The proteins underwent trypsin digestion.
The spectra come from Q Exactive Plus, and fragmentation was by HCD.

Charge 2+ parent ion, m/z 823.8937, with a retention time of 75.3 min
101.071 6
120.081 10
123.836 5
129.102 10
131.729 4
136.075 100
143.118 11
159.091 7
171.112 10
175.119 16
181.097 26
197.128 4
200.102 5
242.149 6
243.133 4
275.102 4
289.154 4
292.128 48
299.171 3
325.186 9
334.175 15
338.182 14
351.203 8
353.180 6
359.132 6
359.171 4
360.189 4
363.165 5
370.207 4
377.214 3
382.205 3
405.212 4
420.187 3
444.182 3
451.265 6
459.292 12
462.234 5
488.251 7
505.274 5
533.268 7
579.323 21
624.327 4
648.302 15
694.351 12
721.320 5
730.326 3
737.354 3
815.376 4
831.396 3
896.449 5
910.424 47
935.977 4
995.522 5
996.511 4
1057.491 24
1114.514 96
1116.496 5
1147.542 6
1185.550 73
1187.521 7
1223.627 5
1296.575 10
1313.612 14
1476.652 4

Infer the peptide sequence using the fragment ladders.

The precursor ion (m/z 823.8937, charge 2+) has a neutral mass of 1645.773 Da.

y ladder from the C-terminus, baseline water + proton = 19.018:
y1 175.119: +156.101 = R
y2 338.182: +163.063 = Y
y3 451.265: +113.083 = L/I
y4 579.323: +128.058 = Q
y5 694.351: +115.028 = D
y7 910.424: +216.073 = a gap that may be D + T, or E + S (this step gives no order)
y8 1057.491: +147.067 = F
y9 1114.514: +57.023 = G
y10 1185.550: +71.036 = A
y11 1313.612: +128.062 = Q
Beyond the last y ion, up to the whole peptide (MH+): 333.17 = a gap (residues unknown)

b ladder from the N-terminus, baseline proton = 1.007:
b2 171.112: +170.105 = a gap that may be A + V, or G + L/I (this step gives no order)
b3 334.175: +163.063 = Y
b4 462.234: +128.059 = Q
b5 533.268: +71.034 = A
b7 737.354: +204.086 = a gap that may be F + G (this step gives no order)

So far the sequence reads [170.105]YQAGF[216.073]DQLYR, with masses in place of the unread parts. Leu and Ile weigh the same, so both are written L.

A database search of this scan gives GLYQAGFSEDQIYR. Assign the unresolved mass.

The gap of 170.105 is GL, calculated 170.106.
The gap of 216.073 is SE, calculated 216.075.
The whole peptide comes to 1645.774 Da, against 1645.773 measured.

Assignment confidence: 0.99
Labelled peaks:
- 101.071: immonium Q
- 120.081: immonium F
- 136.075: immonium Y
- 143.118: a2
- 171.112: b2
- 175.119: y1
- 200.102: QA internal
- 242.149: QI internal
- 292.128: YQ internal
- 334.175: b3
- 338.182: y2
- 363.165: YQA internal
- 405.212: LYQ internal
- 420.187: YQAG internal
- 451.265: y3
- 462.234: b4
- 505.274: a5
- 533.268: b5
- 579.323: y4
- 648.302: y11-H2O++
- 694.351: y5
- 730.326: y12-NH3++
- 737.354: b7
- 815.376: precursor-NH3++
- 910.424: y7
- 1057.491: y8
- 1114.514: y9
- 1185.550: y10
- 1296.575: y11-NH3
- 1313.612: y11